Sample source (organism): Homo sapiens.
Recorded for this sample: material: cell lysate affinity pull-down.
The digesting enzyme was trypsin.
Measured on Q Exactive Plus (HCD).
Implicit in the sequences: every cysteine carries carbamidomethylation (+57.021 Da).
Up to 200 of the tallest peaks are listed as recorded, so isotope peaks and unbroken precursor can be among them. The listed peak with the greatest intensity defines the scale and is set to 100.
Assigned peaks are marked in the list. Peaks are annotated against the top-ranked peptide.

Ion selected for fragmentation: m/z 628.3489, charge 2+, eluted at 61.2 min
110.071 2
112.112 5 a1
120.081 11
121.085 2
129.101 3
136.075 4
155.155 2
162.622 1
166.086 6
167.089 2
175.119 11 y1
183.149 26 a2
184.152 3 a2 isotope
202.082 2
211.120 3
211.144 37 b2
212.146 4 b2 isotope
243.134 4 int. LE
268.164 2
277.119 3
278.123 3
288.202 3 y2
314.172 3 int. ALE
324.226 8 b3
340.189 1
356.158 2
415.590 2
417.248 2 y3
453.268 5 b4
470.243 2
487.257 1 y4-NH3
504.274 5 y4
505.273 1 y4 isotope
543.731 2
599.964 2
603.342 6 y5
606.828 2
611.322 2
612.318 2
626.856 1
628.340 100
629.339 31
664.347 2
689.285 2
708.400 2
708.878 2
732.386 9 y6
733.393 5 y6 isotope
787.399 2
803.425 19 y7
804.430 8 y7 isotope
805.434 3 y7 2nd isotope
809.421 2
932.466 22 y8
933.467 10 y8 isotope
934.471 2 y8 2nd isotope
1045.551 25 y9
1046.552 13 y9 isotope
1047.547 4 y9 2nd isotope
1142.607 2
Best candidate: (+26.02)-LALEAEVSELR 80%; alternatively anything else 20%
Neutral mass: 1254.683 Da